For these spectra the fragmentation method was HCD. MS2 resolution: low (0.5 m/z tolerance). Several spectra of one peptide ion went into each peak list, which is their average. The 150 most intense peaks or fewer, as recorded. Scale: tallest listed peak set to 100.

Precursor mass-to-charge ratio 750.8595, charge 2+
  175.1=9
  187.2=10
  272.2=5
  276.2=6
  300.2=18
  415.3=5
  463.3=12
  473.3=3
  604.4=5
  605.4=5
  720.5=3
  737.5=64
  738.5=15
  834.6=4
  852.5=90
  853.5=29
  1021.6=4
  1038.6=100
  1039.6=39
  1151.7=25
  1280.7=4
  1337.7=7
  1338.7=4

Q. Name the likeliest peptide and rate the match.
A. {"YGELWDFTVNTR": "firm"}

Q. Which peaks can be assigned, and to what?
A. 175.1 is y1, 276.2 is y2, 463.3 is b4, 720.5 is y6-NH3, 737.5 is y6, 738.5 is y6+i, 834.6 is y7-H2O, 852.5 is y7, 853.5 is y7+i, 1021.6 is y8-NH3, 1038.6 is y8, 1039.6 is y8+i, 1151.7 is y9, 1280.7 is y10, 1337.7 is y11, 1338.7 is y11+i

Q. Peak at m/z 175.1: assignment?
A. The identity of the m/z 175.1 peak is y1: the last residue (R), charge 1+.